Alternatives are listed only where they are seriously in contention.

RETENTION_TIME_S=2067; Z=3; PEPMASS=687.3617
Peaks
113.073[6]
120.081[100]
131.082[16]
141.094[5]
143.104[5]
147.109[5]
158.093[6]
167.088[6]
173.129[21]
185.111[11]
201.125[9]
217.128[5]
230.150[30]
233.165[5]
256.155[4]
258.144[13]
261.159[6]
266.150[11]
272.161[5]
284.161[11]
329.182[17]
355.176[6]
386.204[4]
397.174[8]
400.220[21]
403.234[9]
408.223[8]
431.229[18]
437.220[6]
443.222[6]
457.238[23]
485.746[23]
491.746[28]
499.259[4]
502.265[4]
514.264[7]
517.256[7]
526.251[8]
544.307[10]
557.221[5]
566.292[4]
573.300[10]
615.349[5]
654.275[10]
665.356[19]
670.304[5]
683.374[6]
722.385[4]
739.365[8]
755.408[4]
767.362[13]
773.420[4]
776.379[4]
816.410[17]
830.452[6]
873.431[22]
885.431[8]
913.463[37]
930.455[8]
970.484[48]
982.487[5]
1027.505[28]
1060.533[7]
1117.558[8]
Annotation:
776.379	y6
873.431	y7 +P
437.220	y7++
970.484	y8 +P
485.746	y8++
1117.558	y9 +F
258.144	b3 +GTV
329.182	b4 +A
400.220	b5 +A
683.374	b8 +PSV
566.292	b7-H2O
665.356	b8-H2O
131.082	a2
230.150	a3
173.129	internal TV-CO
201.125	internal TV
233.165	internal FI-CO
261.159	internal FI
266.150	internal PSV-H2O
272.161	internal TVA
284.161	internal PSV
397.174	internal PPSD
431.229	internal PSVF
120.081	F immonium
Peptide call: GTVAAPSVFIFPPSDE[Carbamidomethyl]QLK [0.40]; alternatively GTVAAPSVFIFPPSD[Carbamidomethyl]EQLK [0.30]
Measured neutral mass: 2059.063 Da

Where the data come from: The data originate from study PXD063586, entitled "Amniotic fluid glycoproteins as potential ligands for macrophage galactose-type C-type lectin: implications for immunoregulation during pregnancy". Origin (species): Homo sapiens. Sample details: material: amniotic fluid. enzyme=trypsin. Spectra were acquired on Orbitrap Exploris 480.